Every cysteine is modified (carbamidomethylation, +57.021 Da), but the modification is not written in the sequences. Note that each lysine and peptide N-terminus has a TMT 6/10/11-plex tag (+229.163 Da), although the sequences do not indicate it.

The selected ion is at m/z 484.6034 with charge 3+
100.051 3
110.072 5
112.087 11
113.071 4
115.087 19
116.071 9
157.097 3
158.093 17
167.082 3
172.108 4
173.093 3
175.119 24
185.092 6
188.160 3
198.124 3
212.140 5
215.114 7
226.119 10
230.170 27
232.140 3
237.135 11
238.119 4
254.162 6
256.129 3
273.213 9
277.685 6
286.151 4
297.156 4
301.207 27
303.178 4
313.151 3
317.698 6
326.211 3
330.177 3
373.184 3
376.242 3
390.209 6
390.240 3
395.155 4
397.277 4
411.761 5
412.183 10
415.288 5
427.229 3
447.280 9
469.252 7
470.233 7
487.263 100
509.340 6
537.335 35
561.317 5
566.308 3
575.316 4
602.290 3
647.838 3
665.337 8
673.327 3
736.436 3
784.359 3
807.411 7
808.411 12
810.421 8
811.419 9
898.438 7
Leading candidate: APRPQADPSAGR, near certain, 99%
Monoisotopic mass: 1450.7844 Da
Precursor error: +2.8 ppm
Explained intensity: 72%
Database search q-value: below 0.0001
Neutral mass: 1450.788 Da
Fragment ions: 175.119 = y1 | 232.140 = y2 | 303.178 = y3 | 390.209 = y4 | 487.263 = y5 | 602.290 = y6 | 673.327 = y7 | 898.438 = y9 | 301.207 = b1 | 277.685 = b3^2 | 326.211 = b4^2 | 390.240 = b5^2 | 575.316 = b9^2 | 158.093 = y1-NH3 | 215.114 = y2-NH3 | 286.151 = y3-NH3 | 373.184 = y4-NH3 | 469.252 = y5-H2O | 470.233 = y5-NH3 | 784.359 = y8-NH3 | 537.335 = b3-NH3 | 317.698 = b4-NH3^2 | 566.308 = b9-H2O^2 | 273.213 = a1 | 157.097 = internal-PS-CO | 167.082 = internal-PS-H2O | 185.092 = internal-PS | 198.124 = internal-PQ-CO | 226.119 = internal-PQ | 238.119 = internal-PSA-H2O | 254.162 = internal-PR | 256.129 = internal-PSA | 297.156 = internal-PQA | 313.151 = internal-PSAG | 412.183 = internal-PQAD | 665.337 = internal-PRPQAD | 112.087 = immonium R-NH3 | 230.170 = whole tag

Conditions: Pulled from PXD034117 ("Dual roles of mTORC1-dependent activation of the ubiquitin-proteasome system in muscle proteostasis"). Sampled organism(s): Mus musculus. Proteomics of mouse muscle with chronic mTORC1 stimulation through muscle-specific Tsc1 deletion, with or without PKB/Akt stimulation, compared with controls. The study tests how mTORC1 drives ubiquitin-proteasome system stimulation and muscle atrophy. Recorded for this sample: material: skeletal muscle. Digested with trypsin. Instrument | Q Exactive HF.